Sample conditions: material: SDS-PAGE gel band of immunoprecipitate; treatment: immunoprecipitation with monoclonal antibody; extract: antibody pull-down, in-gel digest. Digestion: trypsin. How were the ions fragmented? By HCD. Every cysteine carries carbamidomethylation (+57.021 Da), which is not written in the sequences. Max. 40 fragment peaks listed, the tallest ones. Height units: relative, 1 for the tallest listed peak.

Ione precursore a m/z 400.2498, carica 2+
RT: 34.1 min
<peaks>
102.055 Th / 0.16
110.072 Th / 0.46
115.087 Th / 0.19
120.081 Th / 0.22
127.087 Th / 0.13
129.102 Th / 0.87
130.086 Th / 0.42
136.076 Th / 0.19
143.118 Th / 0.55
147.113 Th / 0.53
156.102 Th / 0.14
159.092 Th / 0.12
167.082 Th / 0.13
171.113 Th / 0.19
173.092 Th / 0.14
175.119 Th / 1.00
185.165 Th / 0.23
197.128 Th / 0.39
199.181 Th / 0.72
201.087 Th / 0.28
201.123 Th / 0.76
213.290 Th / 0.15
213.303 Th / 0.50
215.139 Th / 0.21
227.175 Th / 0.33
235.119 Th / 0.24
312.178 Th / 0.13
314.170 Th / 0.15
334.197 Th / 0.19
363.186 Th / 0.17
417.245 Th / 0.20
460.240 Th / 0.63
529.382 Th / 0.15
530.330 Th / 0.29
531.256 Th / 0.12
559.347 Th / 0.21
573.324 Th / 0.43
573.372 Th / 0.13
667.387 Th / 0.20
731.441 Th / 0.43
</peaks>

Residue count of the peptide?
7 amino acid residues.

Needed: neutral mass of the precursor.
798.485 Da, i.e. (m/z − 1.00728) × 2.

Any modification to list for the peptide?
No, none.

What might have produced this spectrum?
LILPSEK - strong

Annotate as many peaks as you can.
Imm-E at 102.055, y1-H2O at 129.102, y1-NH3 at 130.086, y1 at 147.113, a2 at 199.181, b2 at 227.175, y3 at 363.186, y4 at 460.240, y5 at 573.324

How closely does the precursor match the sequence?
Theoretical m/z 400.2498; mass error -0.1 ppm.